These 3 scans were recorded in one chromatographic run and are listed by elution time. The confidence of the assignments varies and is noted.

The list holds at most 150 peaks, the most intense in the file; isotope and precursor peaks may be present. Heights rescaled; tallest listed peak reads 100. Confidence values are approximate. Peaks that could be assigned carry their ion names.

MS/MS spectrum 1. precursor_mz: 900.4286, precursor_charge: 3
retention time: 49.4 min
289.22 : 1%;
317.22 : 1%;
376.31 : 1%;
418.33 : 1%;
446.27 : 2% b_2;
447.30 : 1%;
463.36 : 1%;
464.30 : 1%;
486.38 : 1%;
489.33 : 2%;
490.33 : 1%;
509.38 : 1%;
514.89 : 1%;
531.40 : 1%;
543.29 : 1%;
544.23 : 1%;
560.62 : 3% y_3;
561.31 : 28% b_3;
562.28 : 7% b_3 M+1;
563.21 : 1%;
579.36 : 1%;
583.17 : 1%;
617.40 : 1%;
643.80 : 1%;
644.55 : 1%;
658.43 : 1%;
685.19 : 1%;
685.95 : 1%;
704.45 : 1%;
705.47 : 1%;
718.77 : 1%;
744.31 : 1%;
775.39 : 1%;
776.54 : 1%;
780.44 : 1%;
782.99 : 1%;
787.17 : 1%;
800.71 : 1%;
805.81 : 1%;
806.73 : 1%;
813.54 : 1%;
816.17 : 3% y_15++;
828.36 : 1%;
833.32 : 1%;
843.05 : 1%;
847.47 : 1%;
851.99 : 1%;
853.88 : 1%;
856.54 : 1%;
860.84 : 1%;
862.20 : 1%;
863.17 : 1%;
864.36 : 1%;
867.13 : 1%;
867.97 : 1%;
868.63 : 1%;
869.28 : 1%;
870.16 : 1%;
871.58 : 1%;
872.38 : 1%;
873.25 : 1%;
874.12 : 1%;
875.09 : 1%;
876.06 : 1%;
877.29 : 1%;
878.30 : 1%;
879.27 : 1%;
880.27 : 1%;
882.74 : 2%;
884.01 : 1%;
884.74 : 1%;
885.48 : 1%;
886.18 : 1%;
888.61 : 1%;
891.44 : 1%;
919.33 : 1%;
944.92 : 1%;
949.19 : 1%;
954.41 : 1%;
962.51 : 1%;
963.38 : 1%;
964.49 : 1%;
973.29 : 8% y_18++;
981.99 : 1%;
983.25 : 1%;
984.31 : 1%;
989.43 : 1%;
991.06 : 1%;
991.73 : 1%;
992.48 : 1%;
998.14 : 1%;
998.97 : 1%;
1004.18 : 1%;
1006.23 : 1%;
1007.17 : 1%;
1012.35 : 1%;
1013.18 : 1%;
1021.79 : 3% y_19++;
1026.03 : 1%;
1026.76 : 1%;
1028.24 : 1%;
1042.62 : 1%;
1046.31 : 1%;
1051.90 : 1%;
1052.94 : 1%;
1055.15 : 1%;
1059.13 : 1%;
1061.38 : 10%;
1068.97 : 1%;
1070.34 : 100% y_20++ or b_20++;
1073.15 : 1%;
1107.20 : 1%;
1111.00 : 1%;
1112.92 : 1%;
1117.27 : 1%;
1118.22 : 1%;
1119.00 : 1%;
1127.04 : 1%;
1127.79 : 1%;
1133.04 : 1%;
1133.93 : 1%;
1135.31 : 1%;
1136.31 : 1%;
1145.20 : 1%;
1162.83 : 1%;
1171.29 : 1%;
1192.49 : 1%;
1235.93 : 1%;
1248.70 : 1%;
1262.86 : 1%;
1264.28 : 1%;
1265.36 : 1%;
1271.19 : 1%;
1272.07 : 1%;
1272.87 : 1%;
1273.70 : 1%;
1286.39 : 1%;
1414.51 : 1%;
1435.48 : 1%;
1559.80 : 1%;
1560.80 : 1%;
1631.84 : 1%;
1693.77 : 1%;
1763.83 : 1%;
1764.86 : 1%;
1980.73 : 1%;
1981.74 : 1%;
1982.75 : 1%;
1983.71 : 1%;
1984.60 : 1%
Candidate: (+229.16)-SEDPPGQEAGSEEEGSSASGLAK(+229.16) + a sodium ion in place of a proton (+21.982 Da) (site open)
Probability correct: 0.40
Precursor neutral mass: 2698.264 Da

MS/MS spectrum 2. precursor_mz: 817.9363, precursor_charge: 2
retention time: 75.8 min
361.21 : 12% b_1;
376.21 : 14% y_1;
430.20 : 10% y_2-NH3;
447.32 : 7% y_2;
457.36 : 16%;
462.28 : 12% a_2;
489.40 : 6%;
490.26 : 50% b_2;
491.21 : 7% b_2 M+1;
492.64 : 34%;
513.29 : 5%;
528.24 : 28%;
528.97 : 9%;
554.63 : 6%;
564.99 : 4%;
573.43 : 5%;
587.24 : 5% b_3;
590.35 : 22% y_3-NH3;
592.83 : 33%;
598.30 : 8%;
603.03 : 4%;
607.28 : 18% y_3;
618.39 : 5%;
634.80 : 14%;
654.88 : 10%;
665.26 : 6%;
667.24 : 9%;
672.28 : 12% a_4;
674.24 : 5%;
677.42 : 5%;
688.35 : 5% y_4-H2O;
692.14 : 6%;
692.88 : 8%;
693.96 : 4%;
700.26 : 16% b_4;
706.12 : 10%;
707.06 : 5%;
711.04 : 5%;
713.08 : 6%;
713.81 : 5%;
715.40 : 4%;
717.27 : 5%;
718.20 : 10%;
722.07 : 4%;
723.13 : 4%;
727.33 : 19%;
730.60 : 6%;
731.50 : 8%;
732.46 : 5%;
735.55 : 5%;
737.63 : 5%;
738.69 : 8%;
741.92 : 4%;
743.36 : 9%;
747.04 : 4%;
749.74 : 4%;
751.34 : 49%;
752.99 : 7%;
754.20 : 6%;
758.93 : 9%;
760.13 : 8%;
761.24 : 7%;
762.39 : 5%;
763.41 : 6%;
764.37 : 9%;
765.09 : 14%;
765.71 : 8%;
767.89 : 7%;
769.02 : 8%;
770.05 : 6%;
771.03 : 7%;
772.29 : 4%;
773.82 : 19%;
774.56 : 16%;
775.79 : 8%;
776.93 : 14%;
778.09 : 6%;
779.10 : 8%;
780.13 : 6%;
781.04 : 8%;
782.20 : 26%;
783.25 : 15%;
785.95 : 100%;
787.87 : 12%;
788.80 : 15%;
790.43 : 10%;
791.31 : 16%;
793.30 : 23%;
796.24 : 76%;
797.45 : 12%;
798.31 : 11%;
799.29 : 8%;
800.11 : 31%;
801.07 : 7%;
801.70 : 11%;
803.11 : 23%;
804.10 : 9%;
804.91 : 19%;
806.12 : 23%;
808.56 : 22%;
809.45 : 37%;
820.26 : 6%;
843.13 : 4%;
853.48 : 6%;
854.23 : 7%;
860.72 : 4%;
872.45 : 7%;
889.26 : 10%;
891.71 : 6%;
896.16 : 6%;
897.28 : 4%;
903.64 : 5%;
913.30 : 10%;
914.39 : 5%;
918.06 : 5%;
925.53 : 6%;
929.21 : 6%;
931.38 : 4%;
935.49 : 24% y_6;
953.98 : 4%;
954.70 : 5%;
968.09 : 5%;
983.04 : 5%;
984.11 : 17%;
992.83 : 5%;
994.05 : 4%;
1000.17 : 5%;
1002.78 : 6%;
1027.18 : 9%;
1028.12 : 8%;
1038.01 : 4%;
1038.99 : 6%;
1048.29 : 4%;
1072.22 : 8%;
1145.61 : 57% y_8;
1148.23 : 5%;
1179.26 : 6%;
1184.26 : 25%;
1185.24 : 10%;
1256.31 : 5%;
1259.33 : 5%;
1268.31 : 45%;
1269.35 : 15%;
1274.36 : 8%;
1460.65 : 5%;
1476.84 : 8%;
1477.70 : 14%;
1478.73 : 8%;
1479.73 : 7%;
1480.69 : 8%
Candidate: (+229.16)-MEPLN(+0.98)NVC(+57.02)AK(+229.16)
Probability correct: 0.80
Other contenders: (+229.16)-MEPLNN(+0.98)VC(+57.02)AK(+229.16) (confidence 0.15)
Positional isomers that this scan does not fully resolve.
Precursor neutral mass: 1633.858 Da

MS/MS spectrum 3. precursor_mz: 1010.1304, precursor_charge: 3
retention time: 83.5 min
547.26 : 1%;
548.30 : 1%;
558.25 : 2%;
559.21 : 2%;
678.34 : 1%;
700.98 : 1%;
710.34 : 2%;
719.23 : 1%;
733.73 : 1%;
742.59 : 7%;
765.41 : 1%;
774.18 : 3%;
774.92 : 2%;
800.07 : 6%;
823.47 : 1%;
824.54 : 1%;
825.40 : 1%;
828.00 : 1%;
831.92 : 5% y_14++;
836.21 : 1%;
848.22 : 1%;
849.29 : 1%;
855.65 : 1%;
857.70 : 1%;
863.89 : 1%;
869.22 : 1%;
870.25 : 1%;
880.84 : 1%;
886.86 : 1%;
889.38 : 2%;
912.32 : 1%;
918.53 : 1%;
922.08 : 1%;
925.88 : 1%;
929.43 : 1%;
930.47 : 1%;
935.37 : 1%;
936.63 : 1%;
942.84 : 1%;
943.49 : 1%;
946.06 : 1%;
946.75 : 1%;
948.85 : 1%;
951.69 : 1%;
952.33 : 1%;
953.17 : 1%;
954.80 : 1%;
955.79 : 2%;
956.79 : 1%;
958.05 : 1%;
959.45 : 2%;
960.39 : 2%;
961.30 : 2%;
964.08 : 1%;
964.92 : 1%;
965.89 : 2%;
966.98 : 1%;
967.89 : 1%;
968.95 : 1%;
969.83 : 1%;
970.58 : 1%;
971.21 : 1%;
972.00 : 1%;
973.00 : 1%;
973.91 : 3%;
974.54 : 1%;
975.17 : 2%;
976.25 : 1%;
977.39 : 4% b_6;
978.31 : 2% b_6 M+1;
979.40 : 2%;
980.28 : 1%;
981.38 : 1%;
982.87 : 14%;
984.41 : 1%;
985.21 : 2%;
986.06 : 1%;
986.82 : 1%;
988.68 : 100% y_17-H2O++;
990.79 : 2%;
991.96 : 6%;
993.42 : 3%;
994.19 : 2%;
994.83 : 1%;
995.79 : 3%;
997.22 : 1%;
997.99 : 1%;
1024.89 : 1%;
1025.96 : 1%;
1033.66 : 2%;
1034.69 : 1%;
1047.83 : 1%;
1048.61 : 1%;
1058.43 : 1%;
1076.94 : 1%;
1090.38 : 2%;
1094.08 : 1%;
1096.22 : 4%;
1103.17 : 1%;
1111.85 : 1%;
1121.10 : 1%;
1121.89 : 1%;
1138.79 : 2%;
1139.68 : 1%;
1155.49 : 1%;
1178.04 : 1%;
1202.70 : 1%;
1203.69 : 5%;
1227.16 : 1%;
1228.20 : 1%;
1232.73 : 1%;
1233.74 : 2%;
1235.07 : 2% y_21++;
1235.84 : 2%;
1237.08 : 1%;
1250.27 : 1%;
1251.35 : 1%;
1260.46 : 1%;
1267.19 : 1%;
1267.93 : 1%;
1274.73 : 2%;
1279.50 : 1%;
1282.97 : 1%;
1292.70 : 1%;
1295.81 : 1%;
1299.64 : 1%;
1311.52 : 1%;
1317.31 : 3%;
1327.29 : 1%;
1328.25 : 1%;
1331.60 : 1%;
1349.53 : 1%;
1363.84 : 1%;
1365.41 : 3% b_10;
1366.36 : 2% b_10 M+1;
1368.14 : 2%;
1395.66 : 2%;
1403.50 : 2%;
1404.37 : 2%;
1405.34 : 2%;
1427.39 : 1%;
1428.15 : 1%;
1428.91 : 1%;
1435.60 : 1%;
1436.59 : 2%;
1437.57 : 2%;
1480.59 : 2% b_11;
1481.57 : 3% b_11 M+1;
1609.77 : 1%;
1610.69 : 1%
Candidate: (+229.16)-TVEC(+57.02)EEGSEDDESLREM(+15.99)VELAAQR selected as M+1
Probability correct: 0.99
Elemental formula: C118[13C]4H200N33[15N]O51S2
Precursor neutral mass: 3027.369 Da (M+1 peak)

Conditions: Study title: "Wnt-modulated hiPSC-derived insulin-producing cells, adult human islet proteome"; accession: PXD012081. The specimen is from Homo sapiens. Sample details: run type: fraction series; material: hiPSC-derived pancreatic endocrine cells and adult pancreatic islets (mixed in TMT pool); extract: basic pH reversed-phase peptide fraction. Digestion of the proteins employed trypsin. Mass spectrometer: Orbitrap Fusion. Fragmentation method: CID. Fragment tolerance: 0.5 m/z.